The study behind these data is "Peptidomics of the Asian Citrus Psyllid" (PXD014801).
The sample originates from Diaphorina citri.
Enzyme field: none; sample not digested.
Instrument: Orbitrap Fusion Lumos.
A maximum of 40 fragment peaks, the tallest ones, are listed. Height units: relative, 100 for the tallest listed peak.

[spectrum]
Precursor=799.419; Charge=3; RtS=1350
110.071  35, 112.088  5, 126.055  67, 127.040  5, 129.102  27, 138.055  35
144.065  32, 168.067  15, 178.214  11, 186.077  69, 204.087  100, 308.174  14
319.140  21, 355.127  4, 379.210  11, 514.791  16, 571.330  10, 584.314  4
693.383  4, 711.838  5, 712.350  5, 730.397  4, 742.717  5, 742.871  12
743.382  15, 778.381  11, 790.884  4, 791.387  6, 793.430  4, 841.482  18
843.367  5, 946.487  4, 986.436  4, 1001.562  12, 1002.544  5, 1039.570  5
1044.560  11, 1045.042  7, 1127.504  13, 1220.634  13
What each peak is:
110.07 Imm-H
319.14 y2+
514.79 b10++
308.17 b3+
1127.50 y10+
379.21 b4+
571.33 b11++
1045.04 y19++
742.72 y20+++
1039.57 b20++
843.37 y6+
Candidate peptides:
  VAHAKAEHLAIKAAAAHSYHHY | 90%
Monoisotopic mass: 2395.2298 Da | Share of listed intensity explained: 22% | Bond coverage: 8 of 21 | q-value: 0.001 | Residues whose order the peaks leave open: V1-A2, K5-A10, H17-H20, H21-Y22